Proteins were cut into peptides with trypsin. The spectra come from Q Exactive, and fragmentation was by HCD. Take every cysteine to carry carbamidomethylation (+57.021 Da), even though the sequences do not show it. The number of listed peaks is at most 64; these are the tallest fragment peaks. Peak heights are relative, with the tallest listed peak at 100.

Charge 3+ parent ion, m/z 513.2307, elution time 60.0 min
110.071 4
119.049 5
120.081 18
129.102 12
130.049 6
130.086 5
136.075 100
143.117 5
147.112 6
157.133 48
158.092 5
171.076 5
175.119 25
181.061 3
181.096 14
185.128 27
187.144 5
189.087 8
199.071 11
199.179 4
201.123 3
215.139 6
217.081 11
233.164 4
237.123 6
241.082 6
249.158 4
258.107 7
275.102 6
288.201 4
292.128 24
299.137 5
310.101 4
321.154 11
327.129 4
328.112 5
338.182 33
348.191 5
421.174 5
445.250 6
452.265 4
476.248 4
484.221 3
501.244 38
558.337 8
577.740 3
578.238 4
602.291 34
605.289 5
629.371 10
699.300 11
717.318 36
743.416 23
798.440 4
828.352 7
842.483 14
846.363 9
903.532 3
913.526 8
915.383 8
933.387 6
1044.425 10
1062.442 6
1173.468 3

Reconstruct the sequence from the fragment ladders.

Converting the precursor at m/z 513.2307 (3+) to neutral mass gives 1536.670 Da.

From the C-terminus, the y series, with water plus one proton (19.018) as its origin:
y1 175.119: +156.101 = R
y2 338.182: +163.063 = Y
y3 501.244: +163.062 = Y
y4 602.291: +101.047 = T
y5 717.318: +115.027 = D
y6 846.363: +129.045 = E
y7 933.387: +87.024 = S
y8 1062.442: +129.055 = E
Difference between MH+ and the last y ion: 475.24 = residues left unassigned

Here is the b series, read from the N-terminus and starting from a proton (1.007):
b2 185.128: +184.121 = a gap that may be A + L/I (this step gives no order)
b3 348.191: +163.063 = Y
b4 476.248: +128.057 = Q
b5 605.289: +129.041 = E

Together the steps give (184.121 Da)YQESEDTYYR, with each open stretch written as its mass.

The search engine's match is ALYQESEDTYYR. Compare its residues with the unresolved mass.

184.121 = AL (calculated 184.121)
Its calculated mass is 1536.673 Da, and the precursor gives 1536.670.

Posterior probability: 0.99
Peak assignments: 136.075 [Y immonium], 157.133 [a2], 501.244 [y3], 717.318 [y5], 602.291 [y4], 338.182 [y2], 185.128 [b2], 175.119 [y1], 292.128 [internal-YQ], 217.081 [internal-ES], 321.154 [y2-NH3], 199.071 [internal-ES-H2O], 1044.425 [y8-H2O], 846.363 [y6], 915.383 [y7-H2O], 189.087 [internal-ES-CO], 258.107 [internal-QE], 828.352 [y6-H2O], 933.387 [y7], 1062.442 [y8], 348.191 [b3], 158.092 [y1-NH3], 605.289 [b5], 421.174 [internal-YQE], 476.248 [b4], 484.221 [y3-NH3], 1173.468 [y9-NH3]